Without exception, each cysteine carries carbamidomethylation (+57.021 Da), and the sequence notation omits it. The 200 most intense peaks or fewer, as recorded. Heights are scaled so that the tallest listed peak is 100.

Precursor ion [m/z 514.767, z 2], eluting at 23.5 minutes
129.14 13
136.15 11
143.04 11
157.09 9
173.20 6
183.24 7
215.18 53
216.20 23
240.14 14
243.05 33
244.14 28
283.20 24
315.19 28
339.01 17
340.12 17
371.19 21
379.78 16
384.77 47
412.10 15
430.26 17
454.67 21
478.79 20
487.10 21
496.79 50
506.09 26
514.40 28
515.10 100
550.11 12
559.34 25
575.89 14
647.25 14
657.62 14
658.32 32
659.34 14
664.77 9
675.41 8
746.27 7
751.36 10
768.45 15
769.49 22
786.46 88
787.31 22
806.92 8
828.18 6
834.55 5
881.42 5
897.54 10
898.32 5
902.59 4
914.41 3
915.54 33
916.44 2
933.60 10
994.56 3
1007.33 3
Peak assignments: 315.19 y3 +APK, 430.26 y4 +D, 559.34 y5 +E, 658.32 y6 +V, 786.46 y7 +Q, 915.54 y8 +E, 243.05 b2 +LE, 371.19 b3 +Q, 129.14 y1-H2O, 215.18 a2, 659.34 y6 13C, 787.31 y7 13C, 916.44 y8 13C
Rank 1: LEQVEDAPK
Probability: 99%
Alternatives: none
Modifications: none
Molecular formula: C44H73N11O17
Calculated monoisotopic mass: 1027.5186 Da
Intensity explained: 35%
Bonds covered: 6 of 8
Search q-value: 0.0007
Source protein: Apolipoprotein B-100 (apoba, A0A8N7T7N7)
Taxon: Danio rerio
Precursor neutral mass: 1027.519 Da

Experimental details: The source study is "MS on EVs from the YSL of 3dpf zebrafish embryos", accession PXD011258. Origin (species): Danio rerio. The sample: material: extracellular vesicles. The sample was digested using trypsin. MS2 spectra: HCD, acquired on LTQ Orbitrap. Low-resolution MS/MS; allow 0.5 m/z on fragment masses.